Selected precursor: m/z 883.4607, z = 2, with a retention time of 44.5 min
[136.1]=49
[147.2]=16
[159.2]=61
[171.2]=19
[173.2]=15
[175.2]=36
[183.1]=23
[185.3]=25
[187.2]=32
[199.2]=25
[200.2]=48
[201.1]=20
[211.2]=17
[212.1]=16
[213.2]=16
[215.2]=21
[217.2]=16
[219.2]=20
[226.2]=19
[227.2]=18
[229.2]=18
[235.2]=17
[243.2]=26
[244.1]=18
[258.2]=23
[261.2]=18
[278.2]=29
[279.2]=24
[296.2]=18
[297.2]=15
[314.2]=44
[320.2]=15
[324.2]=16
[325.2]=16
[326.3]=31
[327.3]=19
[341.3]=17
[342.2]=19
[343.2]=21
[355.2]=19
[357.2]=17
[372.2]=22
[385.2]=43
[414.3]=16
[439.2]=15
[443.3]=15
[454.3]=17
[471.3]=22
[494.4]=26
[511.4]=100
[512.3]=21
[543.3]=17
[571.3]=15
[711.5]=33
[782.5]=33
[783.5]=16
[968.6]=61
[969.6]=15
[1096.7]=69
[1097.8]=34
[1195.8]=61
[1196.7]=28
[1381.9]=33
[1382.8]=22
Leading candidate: AQNAWVQWASIPAPAR
Assignment confidence: 99%
Chemical formula: C81H120N24O21; Theoretical neutral mass: 1764.9060 Da; Intensity explained: 57%; Backbone bonds with an ion: 12 of 15; Protein: aldehyde dehydrogenase (NAD(+)) (411140, A0A7M7R8K7); Residues: 81-96
Fragment matches: immonium W (159.2), y1 (175.2), b2-NH3 (183.1), b2 (200.2), y2-NH3 (229.2), b3-H2O (296.2), b3 (314.2), y3-NH3 (326.3), y3 (343.2), a4 (357.2), b4 (385.2), y4 (414.3), y5-NH3 (494.4), y5 (511.4), y5 M+1 (512.3), a5 (543.3), b5 (571.3), y7 (711.5), y8 (782.5), y8 M+1 (783.5), y9 (968.6), y9 M+1 (969.6), y10 (1096.7), y10 M+1 (1097.8), y11 (1195.8), y11 M+1 (1196.7), y12 (1381.9), y12 M+1 (1382.8)

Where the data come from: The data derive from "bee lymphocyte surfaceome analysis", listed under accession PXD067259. The sample derives from Apis mellifera. The sample: material: hemocytes; extract: cell-surface tryptic shaving peptides. Protease for the digest: trypsin. Instrument: Orbitrap Exploris 240 (fragmentation by HCD). The fragment scans are low resolution (about ±0.5 m/z).